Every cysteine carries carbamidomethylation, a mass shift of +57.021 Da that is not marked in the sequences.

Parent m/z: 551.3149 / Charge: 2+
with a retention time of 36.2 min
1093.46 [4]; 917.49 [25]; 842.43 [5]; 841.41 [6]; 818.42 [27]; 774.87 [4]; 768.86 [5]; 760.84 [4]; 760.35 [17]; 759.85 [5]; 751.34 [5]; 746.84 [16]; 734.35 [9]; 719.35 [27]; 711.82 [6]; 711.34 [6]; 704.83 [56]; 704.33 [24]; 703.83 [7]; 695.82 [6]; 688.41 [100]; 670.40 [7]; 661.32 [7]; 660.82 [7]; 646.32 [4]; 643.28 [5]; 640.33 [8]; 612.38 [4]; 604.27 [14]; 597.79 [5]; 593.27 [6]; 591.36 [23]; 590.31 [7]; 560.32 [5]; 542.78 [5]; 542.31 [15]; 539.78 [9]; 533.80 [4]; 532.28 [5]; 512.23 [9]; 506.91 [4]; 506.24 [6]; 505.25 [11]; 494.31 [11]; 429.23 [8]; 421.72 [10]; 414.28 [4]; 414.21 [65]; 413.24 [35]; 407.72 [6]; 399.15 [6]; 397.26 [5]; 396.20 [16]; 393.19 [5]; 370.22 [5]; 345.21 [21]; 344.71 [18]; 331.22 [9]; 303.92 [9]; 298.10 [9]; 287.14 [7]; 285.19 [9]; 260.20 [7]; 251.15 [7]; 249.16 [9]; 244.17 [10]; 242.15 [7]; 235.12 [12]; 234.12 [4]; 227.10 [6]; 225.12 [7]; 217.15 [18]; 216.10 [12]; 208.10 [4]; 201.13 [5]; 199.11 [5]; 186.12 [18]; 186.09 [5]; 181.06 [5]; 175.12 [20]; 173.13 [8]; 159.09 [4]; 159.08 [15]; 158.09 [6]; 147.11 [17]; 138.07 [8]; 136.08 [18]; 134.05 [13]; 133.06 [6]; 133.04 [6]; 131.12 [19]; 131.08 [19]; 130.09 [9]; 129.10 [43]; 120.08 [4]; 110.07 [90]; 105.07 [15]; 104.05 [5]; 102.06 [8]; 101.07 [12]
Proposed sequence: YLHPPPHLK
Posterior probability: 99%
Other possibilities: none close
Modifications: none
Intensity explained: 40%
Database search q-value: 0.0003
Precursor neutral mass: 1100.615 Da
Order not shown by the fragments: Y1-L2
Fragment assignments:
mz,ion
110.07,imm(H)
129.10,y1-H2O
130.09,y1-NH3
136.08,imm(Y)
147.11,y1
249.16,a2
260.20,y2
344.71,y6++
396.20,b3-H2O
397.26,y3
413.24,y7++
414.21,b3
421.72,b7++
429.23,int HPPP
494.31,y4
542.31,parent-H2O++
590.31,b5-H2O
591.36,y5
688.41,y6
842.43,b7

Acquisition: The biological source of the sample is Mus musculus. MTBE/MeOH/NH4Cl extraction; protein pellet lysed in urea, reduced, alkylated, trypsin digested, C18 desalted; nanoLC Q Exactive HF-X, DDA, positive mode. The sample: genotype: wild type; health: healthy. Digestion of the proteins employed trypsin. Fragmentation was carried out by HCD, with Q Exactive HF-X as the instrument.